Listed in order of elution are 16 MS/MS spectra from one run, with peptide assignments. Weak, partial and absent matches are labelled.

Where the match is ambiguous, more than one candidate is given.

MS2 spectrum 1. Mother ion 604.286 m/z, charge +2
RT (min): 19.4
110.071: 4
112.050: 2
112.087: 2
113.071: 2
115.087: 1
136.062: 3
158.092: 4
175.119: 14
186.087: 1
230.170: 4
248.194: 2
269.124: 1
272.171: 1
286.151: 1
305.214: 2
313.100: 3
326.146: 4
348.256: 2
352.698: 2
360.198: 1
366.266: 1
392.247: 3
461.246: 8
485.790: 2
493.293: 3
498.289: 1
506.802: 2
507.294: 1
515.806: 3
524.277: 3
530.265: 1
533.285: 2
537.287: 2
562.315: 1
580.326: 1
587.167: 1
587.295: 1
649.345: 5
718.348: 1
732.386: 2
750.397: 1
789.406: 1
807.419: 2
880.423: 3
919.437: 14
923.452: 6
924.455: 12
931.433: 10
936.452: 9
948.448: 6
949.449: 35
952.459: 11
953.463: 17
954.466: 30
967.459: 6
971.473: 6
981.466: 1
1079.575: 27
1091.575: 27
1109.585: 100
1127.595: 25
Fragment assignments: 175.12: y_1, 461.25: y_4, 649.35: b_4-98, 158.09: y_1-17, 493.29: b_2, 392.25: b_1, 112.09: immonium R-17, 807.42: b_6-98, 305.21: tag ion, 360.20: y_3, 718.35: y_7-98, 286.15: y_2-17, 562.32: b_3-18, 530.27: y_5-98, 580.33: b_3, 750.40: b_5-98
Candidate peptides: {"(+304.21)-STSS(+79.97)TGQR": 0.85, "anything else": 0.15}

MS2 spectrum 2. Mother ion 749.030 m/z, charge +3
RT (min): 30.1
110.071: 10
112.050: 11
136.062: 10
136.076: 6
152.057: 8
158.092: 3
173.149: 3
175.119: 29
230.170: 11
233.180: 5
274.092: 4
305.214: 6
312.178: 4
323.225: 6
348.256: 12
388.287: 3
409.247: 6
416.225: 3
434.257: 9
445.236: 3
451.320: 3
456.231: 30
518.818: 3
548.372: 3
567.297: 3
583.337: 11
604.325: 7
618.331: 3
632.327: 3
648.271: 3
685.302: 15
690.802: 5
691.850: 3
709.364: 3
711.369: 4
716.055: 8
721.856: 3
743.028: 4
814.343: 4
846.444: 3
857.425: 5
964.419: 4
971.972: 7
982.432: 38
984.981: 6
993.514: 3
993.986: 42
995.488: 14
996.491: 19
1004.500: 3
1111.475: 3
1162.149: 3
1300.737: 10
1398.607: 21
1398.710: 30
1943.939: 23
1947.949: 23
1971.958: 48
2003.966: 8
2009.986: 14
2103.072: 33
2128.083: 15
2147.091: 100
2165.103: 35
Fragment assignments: 982.43: y_10, 456.23: y_4, 175.12: y_1, 685.30: y_7, 583.34: b_5-98^2, 110.07: immonium H, 434.26: b_1, 604.33: b_3-98, 305.21: tag ion, 857.43: y_14-98^2, 743.03: parent-18^3, 312.18: y_2, 964.42: y_10-18, 814.34: y_8, 518.82: b_4-98^2, 632.33: b_5^2, 1111.48: y_11, 846.44: b_11-98^2, 158.09: y_1-17
Candidate peptides: {"(+304.21)-ETS(+79.97)K(+304.21)EPAEGGDGSHR": 0.65, "(+304.21)-ET(+79.97)SK(+304.21)EPAEGGDGSHR": 0.30}

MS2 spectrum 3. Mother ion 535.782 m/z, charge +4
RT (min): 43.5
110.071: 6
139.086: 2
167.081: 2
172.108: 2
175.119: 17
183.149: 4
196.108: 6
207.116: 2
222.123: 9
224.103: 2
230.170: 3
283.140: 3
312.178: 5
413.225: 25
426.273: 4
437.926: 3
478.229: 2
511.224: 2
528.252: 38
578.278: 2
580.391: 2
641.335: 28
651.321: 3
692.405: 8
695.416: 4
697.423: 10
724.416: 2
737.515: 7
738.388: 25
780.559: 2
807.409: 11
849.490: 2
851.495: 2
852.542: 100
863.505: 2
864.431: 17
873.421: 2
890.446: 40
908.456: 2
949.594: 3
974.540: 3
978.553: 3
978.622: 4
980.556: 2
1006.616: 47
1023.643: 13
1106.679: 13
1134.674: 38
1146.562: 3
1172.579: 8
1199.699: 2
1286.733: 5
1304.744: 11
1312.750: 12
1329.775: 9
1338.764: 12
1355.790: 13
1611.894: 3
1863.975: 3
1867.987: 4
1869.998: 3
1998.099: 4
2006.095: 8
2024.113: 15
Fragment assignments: 852.54: b_2, 1006.62: b_4, 528.25: y_4, 1134.67: b_5, 641.34: y_5, 413.23: y_3, 738.39: y_6, 175.12: y_1, 1106.68: a_5, 807.41: y_7-98, 1304.74: b_7-98, 737.52: b_1, 110.07: immonium H, 312.18: y_2, 978.62: a_4, 283.14: int. PGQ, 949.59: b_3, 511.22: y_4-17, 207.12: y_3^2, 908.46: y_8-98
Candidate peptides: {"(+304.21)-K(+304.21)DPGQTS(+79.97)PLDTHR": 0.98}

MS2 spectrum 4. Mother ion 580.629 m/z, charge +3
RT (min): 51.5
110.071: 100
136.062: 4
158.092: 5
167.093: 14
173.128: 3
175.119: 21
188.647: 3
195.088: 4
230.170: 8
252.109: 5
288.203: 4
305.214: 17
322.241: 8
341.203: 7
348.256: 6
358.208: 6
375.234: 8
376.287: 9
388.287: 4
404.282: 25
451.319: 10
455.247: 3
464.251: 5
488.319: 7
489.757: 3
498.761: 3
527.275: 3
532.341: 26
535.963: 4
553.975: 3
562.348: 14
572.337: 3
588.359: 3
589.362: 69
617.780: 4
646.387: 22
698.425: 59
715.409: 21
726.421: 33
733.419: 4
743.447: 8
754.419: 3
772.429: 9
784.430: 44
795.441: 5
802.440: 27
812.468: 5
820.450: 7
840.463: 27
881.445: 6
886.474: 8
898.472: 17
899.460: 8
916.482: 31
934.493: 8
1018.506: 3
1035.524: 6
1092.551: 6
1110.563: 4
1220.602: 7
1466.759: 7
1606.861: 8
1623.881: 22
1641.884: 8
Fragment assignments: 110.07: immonium H, 589.36: b_3, 698.43: a_4, 726.42: b_4, 916.48: y_9-98, 840.46: b_5, 802.44: y_8-98, 532.34: b_2, 404.28: b_1, 646.39: y_6, 175.12: y_1, 715.41: y_7-18, 305.21: tag ion, 167.09: int. GH-28, 376.29: a_1, 375.23: y_3, 488.32: y_4, 358.21: y_3-17, 252.11: int. HN, 158.09: y_1-17, 812.47: a_5, 617.78: b_9-18^2, 1110.56: y_11-98, 195.09: int. GH, 733.42: y_7, 288.20: y_2, 498.76: b_7-98^2, 572.34: b_3-17, 527.28: b_8-98^2, 455.25: b_6-98^2
Candidate peptides: {"(+304.21)-VQGHNS(+79.97)SGTLSIR": 0.85, "(+304.21)-VQGHNSS(+79.97)GTLSIR": 0.10}

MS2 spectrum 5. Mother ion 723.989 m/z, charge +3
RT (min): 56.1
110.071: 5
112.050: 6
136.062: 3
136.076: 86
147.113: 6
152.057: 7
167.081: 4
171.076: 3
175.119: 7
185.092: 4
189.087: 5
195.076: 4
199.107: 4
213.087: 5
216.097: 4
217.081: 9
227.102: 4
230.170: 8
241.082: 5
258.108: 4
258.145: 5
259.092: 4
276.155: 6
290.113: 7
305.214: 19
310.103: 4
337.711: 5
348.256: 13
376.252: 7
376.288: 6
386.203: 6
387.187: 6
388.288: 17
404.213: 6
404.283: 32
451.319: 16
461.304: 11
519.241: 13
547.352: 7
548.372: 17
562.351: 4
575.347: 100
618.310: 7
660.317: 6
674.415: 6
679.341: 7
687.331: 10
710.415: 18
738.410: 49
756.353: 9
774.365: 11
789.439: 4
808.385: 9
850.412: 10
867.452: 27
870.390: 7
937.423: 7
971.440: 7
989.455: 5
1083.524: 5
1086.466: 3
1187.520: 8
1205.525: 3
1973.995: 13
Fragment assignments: 305.21: tag ion, 548.37: y_2, 451.32: y_1, 348.26: a_1, 808.39: b_5, 679.34: b_4, 870.39: y_5-17, 937.42: b_6, 376.25: b_1, 674.42: y_4-98, 337.71: y_4-98^2, 789.44: y_5-98
Candidate peptides: {"(+304.21)-AMGDEESGDSDGS(+79.97)PK(+304.21)": 0.90}

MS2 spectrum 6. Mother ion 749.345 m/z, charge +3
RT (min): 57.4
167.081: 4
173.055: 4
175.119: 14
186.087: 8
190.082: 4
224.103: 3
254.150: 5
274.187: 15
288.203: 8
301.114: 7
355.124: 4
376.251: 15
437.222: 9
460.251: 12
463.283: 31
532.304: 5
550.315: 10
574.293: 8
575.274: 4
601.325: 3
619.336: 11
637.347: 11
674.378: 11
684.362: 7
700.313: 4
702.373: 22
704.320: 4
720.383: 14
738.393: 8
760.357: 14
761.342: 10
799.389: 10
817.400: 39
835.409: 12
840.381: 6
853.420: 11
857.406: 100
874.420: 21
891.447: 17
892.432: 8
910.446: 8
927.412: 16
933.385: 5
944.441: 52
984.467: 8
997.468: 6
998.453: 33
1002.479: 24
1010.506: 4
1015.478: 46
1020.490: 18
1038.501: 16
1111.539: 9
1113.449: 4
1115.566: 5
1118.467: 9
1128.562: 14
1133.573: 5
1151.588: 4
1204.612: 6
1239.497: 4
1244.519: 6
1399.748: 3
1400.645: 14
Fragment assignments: 857.41: y_8, 944.44: y_9, 1015.48: y_10, 998.45: y_10-17, 463.28: b_2, 1020.49: b_8-98, 927.41: y_9-17, 274.19: y_2, 376.25: b_1, 1128.56: y_11, 760.36: y_7, 175.12: y_1, 720.38: b_5-98, 460.25: y_4, 835.41: b_6-98, 619.34: b_4-18, 637.35: b_4, 550.32: b_3, 1111.54: y_11-17, 1118.47: b_8, 892.43: b_7-98, 574.29: y_5, 186.09: int. GQ, 301.11: int. DGQ, 840.38: y_8-17, 1204.61: b_10-98, 997.47: y_10-18, 532.30: b_3-18, 1133.57: b_9-98, 933.39: b_6, 173.06: int. DG
Candidate peptides: {"(+304.21)-ASSST(+79.97)DGQLASPGENGEVR": 0.85, "(+304.21)-ASSS(+79.97)TDGQLASPGENGEVR": 0.15}

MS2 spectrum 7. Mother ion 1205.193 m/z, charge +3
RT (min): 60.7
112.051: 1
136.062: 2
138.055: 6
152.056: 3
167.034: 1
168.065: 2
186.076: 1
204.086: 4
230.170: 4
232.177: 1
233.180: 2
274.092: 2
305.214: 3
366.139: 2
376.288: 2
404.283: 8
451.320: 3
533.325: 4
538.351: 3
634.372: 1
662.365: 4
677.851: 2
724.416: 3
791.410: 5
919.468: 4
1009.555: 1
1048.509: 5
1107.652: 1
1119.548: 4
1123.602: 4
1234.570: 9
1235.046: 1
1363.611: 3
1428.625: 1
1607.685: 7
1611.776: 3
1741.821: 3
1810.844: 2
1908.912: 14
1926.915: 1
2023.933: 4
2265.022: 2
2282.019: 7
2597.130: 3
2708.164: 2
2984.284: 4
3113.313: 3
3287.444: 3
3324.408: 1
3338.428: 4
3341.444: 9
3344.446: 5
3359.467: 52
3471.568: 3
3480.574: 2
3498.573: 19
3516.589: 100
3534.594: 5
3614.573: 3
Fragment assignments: 1908.91: y_14-98, 1234.57: b_8, 404.28: b_1, 1607.69: b_11, 2282.02: y_17-98, 791.41: b_4, 1048.51: b_6, 533.33: b_2, 919.47: b_5, 1123.60: y_7, 2023.93: y_15-98, 662.37: b_3, 1119.55: b_7, 1363.61: b_9, 1611.78: y_11, 305.21: tag ion, 724.42: y_4, 538.35: y_2, 451.32: y_1, 2597.13: y_20-98, 376.29: a_1, 1009.56: y_6, 634.37: a_3
Candidate peptides: {"(+304.21)-VEEEQEADEEDVS(+79.97)EEETENREGESK(+304.21)": 0.95}

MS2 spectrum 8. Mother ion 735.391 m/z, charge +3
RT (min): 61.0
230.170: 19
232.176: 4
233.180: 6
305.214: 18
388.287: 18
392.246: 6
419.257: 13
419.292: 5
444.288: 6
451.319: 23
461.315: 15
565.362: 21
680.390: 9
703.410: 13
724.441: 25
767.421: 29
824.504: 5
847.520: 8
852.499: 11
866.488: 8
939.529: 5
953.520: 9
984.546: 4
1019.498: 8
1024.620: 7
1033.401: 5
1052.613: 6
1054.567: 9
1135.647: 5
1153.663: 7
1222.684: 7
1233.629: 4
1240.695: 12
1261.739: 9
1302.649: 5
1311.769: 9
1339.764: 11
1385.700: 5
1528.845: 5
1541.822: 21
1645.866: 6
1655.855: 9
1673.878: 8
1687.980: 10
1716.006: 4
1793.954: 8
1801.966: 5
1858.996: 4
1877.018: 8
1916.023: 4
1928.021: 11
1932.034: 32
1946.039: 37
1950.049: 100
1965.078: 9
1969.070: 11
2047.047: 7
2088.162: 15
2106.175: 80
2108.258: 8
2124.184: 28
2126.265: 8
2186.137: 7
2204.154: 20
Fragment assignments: 767.42: y_4, 724.44: b_4-98, 451.32: y_1, 1541.82: b_12-98, 565.36: y_2, 2204.15: parent, 305.21: tag ion, 461.32: b_1, 1240.70: b_9-98, 852.50: b_5-98, 1339.76: b_10-98, 1054.57: y_7, 953.52: y_6, 1655.86: b_13-98, 680.39: y_3, 866.49: y_5, 1019.50: b_6-18, 1153.66: b_8-98, 1052.61: b_7-98, 1645.87: y_13-98, 939.53: b_6-98, 1233.63: b_8-18
Candidate peptides: {"(+304.21)-RPPS(+79.97)QSLTSVSDNK(+304.21)": 0.65, "(+304.21)-RPPSQS(+79.97)LTSVSDNK(+304.21)": 0.30}

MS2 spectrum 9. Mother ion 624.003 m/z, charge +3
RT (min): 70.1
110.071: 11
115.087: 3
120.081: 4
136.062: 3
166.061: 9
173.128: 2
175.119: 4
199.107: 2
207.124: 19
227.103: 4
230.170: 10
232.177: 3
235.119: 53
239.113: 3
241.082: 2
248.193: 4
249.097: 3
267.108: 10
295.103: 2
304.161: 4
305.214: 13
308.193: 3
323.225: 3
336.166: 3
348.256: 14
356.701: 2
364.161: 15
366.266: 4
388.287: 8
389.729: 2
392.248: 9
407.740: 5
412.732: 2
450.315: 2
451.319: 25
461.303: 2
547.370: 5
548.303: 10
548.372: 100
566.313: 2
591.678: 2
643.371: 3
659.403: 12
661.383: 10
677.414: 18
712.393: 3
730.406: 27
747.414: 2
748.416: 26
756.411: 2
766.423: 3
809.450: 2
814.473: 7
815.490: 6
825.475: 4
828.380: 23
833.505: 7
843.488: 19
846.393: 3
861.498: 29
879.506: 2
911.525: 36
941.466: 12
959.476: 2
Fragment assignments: 548.37: y_2, 235.12: int. PH, 911.53: y_5, 861.50: b_6-98, 748.42: b_5-98, 451.32: y_1, 828.38: b_5-18, 207.12: int. PH-28, 677.41: y_3, 364.16: int. PHE, 305.21: tag ion, 659.40: y_3-18, 941.47: b_6-18, 110.07: immonium H, 548.30: b_3-98, 267.11: int. HE, 661.38: b_4-98, 392.25: b_1, 814.47: y_4, 407.74: y_4^2, 227.10: int. EP, 846.39: b_5, 249.10: int. HE-18, 239.11: int. HE-28, 199.11: int. EP-28, 959.48: b_6
Candidate peptides: {"(+304.21)-SSS(+79.97)LSIPHEPK(+304.21)": 0.50, "(+304.21)-SS(+79.97)SLSIPHEPK(+304.21)": 0.45}

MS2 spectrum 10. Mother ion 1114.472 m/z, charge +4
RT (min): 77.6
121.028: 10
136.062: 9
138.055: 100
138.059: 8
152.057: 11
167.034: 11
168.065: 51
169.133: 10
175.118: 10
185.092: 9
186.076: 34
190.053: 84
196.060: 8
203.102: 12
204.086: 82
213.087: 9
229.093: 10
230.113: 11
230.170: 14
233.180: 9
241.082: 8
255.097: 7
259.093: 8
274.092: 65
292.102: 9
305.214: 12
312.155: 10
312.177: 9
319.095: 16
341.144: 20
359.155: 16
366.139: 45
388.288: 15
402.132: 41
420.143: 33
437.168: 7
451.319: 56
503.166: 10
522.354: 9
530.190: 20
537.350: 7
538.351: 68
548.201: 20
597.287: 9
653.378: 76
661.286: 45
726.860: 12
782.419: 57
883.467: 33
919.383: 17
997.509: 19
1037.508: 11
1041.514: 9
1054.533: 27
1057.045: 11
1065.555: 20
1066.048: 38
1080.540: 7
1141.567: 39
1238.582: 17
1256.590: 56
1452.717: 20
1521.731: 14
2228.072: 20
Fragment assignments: 190.05: b_1, 653.38: y_3, 538.35: y_2, 782.42: y_4, 1256.59: y_9, 451.32: y_1, 661.29: b_5, 402.13: b_3-18, 1141.57: y_8, 420.14: b_3, 883.47: y_5, 1054.53: y_7, 548.20: b_4, 341.14: int. ETQ-18, 530.19: b_4-18, 1452.72: y_11, 997.51: y_6, 919.38: b_8, 1238.58: y_9-18, 359.16: int. ETQ, 319.10: b_2, 1521.73: y_12-98, 203.10: int. TT, 305.21: tag ion, 726.86: y_11^2, 1037.51: y_7-17, 230.11: int. TQ, 312.16: int. PVD, 229.09: int. NN, 503.17: int. NNNC(+57.02), 597.29: b_5-64, 185.09: int. TT-18, 255.10: b_2-64
Candidate peptides: {"(+42.01)-M(+15.99)ETQLSNGPTC(+57.02)NNTANGPTTVNNNC(+57.02)SS(+79.97)PVDSGNTEDSK(+304.21)": 0.65, "(+42.01)-M(+15.99)ETQLSNGPT(+79.97)C(+57.02)NNTANGPTTVNNNC(+57.02)SSPVDSGNTEDSK(+304.21)": 0.05, "(+42.01)-M(+15.99)ETQLSNGPTC(+57.02)NNTANGPTTVNNNC(+57.02)S(+79.97)SPVDSGNTEDSK(+304.21)": 0.05, "(+42.01)-M(+15.99)ETQLSNGPTC(+57.02)NNT(+79.97)ANGPTTVNNNC(+57.02)SSPVDSGNTEDSK(+304.21)": 0.05, "anything else": 0.20}

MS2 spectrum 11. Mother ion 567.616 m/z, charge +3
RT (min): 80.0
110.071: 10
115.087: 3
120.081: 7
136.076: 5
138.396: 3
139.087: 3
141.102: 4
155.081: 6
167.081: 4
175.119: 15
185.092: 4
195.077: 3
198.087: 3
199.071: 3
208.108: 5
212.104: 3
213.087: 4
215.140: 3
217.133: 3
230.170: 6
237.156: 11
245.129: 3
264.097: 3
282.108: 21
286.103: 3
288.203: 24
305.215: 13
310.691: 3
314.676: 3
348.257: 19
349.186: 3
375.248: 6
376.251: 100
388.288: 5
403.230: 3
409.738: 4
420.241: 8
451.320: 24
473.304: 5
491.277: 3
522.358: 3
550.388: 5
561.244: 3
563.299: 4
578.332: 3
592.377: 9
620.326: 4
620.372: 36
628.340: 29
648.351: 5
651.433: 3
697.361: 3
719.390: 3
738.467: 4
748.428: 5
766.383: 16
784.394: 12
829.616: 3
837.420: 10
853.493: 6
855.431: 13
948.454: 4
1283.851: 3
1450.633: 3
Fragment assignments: 376.25: b_1, 620.37: b_3, 628.34: y_5, 288.20: y_2, 348.26: a_1, 175.12: y_1, 305.22: tag ion, 855.43: y_8-98, 784.39: y_7-98, 592.38: a_3, 120.08: immonium F, 473.30: b_2, 748.43: b_4, 403.23: y_3, 697.36: y_6-98, 245.13: int. PF, 349.19: y_6-98^2, 314.68: y_5^2, 217.13: int. PF-28
Candidate peptides: {"(+304.21)-APFQASS(+79.97)PQDLR": 0.98}

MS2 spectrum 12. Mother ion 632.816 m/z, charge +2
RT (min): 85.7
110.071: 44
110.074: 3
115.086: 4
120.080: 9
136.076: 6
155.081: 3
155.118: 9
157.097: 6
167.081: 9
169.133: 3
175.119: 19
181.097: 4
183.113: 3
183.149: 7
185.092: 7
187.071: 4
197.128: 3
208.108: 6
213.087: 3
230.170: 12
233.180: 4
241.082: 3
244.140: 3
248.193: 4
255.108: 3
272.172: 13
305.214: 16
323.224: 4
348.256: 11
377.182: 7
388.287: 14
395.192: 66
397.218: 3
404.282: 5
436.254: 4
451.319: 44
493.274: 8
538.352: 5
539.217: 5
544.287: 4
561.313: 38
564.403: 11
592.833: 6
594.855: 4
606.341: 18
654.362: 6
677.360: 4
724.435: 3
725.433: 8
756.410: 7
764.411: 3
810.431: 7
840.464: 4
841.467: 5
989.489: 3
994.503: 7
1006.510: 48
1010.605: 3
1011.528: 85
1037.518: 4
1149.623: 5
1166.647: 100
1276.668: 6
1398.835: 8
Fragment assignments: 561.31: y_5-98, 175.12: y_1, 606.34: b_3, 305.21: tag ion, 120.08: immonium F, 810.43: b_5, 404.28: b_1, 244.14: y_2-98
Candidate peptides: {"(+304.21)-VSDFGLS(+79.97)R": 0.90}

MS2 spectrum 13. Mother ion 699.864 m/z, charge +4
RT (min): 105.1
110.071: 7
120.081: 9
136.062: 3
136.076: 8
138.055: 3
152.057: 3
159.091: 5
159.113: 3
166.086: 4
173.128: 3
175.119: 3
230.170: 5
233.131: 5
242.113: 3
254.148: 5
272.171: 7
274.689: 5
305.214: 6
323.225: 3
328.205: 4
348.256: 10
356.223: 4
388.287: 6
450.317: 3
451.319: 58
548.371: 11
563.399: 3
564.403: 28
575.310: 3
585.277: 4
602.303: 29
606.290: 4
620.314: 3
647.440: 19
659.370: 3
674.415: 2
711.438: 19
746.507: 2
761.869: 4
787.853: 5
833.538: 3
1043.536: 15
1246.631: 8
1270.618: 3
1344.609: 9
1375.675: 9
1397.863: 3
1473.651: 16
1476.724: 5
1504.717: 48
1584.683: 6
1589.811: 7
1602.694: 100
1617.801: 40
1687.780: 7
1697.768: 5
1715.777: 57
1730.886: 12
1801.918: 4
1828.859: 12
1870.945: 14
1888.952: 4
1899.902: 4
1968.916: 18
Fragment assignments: 1602.69: b_11, 451.32: y_1, 1715.78: b_12, 1504.72: b_11-98, 1617.80: b_12-98, 564.40: y_2, 711.44: y_3, 647.44: y_3-64, 1968.92: b_15-18, 1473.65: b_10, 1828.86: b_13, 1730.89: b_13-98, 1344.61: b_9, 1375.68: b_10-98, 1246.63: b_9-98, 1687.78: a_12, 305.21: tag ion, 1584.68: b_11-18, 1697.77: b_12-18, 1888.95: b_15-98, 1801.92: b_14-98, 356.22: y_3^2, 1899.90: b_14, 606.29: b_8-18^2, 575.31: b_3-98, 833.54: y_5-64, 746.51: y_4-64
Candidate peptides: {"(+304.21)-SNS(+79.97)GRELTDEEILASVM(+15.99)IK(+304.21)": 0.70, "(+304.21)-SNSGRELT(+79.97)DEEILASVM(+15.99)IK(+304.21)": 0.20, "(+304.21)-S(+79.97)NSGRELTDEEILASVM(+15.99)IK(+304.21)": 0.10}

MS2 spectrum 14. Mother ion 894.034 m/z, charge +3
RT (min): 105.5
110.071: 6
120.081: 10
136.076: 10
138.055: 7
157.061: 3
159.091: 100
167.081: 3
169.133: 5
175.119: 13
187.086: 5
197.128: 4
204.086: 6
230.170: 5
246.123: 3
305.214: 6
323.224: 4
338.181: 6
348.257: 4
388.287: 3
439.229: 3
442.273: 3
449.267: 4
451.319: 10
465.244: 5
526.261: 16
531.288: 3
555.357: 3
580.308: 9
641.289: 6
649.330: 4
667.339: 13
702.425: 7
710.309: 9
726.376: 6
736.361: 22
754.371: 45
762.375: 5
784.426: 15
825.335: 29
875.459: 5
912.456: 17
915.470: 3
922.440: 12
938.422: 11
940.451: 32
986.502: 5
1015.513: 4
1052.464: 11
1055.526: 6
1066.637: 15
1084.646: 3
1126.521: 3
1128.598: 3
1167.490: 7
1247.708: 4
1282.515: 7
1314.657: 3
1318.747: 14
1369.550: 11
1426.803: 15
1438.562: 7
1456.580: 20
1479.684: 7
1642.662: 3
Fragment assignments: 159.09: immonium W, 754.37: b_5, 940.45: b_6, 825.34: y_7-98, 736.36: b_5-18, 1456.58: y_13-98, 912.46: a_6, 526.26: y_4, 667.34: b_4, 175.12: y_1, 922.44: b_6-18, 1369.55: y_12-98, 1052.46: y_9-98, 938.42: y_8-98, 136.08: immonium Y, 580.31: b_3, 710.31: y_6-98, 1167.49: y_10-98, 1282.52: y_11-98, 338.18: y_2, 726.38: a_5, 305.21: tag ion, 641.29: y_5, 449.27: b_2, 649.33: b_4-18, 1126.52: b_7, 439.23: y_3, 1642.66: y_14-98
Candidate peptides: {"(+304.21)-SGMSSWWSSDDNLDS(+79.97)DSTYR": 0.99}
Likely also present: (+304.21)-HQVDMASYQDAIQQLDNELR (3+), giving 531.29: y_4, 784.43: b_4, 915.47: b_5, 986.50: b_6, 1015.51: y_8, 1128.60: y_9, 1314.66: y_11, 1479.68: b_10

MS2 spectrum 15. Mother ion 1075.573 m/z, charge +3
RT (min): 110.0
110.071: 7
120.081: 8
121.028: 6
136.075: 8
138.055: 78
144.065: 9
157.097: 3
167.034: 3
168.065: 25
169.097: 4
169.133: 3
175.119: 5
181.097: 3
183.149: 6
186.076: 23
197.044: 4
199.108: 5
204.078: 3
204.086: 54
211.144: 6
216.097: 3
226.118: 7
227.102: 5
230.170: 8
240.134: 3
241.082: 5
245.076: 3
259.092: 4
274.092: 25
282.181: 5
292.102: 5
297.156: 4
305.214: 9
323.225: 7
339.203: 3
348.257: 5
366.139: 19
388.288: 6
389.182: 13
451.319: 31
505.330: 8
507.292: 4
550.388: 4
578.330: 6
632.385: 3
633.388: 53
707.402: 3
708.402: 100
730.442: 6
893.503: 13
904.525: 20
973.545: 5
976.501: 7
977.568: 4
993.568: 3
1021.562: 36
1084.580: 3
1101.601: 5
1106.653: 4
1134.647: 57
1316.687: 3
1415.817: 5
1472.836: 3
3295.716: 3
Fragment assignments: 708.40: y_3, 1134.65: b_7, 633.39: b_3, 1021.56: b_6, 451.32: y_1, 904.53: y_5, 893.50: b_5, 389.18: int. QPY, 305.21: tag ion, 505.33: b_2, 136.08: immonium Y, 226.12: int. QP, 183.15: int. IP-28, 211.14: int. IP, 730.44: b_4, 1415.82: b_10, 973.55: y_6-98, 1101.60: y_7-98, 282.18: int. PLA, 507.29: int. PLAGPA, 169.10: int. PA, 297.16: int. AGPA, 1106.65: a_7, 216.10: int. TN, 339.20: int. IQP, 240.13: int. PAA, 993.57: a_6, 1472.84: b_11, 1316.69: y_9-98
Candidate peptides: {"(+304.21)-SIQPYQIPLAGPAAVTNQS(+79.97)PVPC(+57.02)K(+304.21)": 0.99}

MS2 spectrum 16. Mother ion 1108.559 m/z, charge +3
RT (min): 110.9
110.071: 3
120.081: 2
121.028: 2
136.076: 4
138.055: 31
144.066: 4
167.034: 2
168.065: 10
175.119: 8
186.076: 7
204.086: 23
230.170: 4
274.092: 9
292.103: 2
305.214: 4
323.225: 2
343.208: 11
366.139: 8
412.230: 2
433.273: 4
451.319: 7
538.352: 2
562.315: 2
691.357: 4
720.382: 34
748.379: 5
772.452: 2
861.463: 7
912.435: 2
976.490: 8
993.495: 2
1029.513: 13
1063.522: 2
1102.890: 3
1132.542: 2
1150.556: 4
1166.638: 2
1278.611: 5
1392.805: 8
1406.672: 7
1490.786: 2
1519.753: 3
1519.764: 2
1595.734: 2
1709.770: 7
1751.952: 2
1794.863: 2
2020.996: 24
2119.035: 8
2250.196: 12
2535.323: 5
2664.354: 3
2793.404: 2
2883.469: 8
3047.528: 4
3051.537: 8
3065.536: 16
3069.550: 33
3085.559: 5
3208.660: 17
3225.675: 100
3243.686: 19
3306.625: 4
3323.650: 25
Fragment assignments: 720.38: a_4, 3323.65: parent, 2250.20: y_21-98, 343.21: y_3, 2883.47: b_24-98, 1392.81: y_13-98, 175.12: y_1, 976.49: b_6, 1406.67: b_10, 861.46: b_5, 2535.32: y_24-98, 748.38: b_4, 1278.61: b_9, 691.36: b_3, 305.21: tag ion, 1150.56: b_8, 433.27: b_1, 1519.75: b_11, 2664.35: y_25-98, 1102.89: parent-17^3, 2793.40: y_26-98, 1490.79: y_13, 1132.54: b_8-18, 1166.64: y_11-98, 412.23: y_4-98, 562.32: b_2, 1063.52: b_7
Candidate peptides: {"(+304.21)-QEEGLDSSQQLQADILAATQNLRS(+79.97)PAR": 0.95}

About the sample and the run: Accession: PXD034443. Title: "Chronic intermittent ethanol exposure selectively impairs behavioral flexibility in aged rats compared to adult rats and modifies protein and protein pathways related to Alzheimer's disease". Taxon: Rattus norvegicus. The sample: material: hippocampus; time: aged (70 weeks old at start); extract: phosphopeptide enrichment; tmt mix: ethanol gavage and water gavage rats; fraction: 11. The digest was prepared with trypsin. Recorded on Q Exactive HF.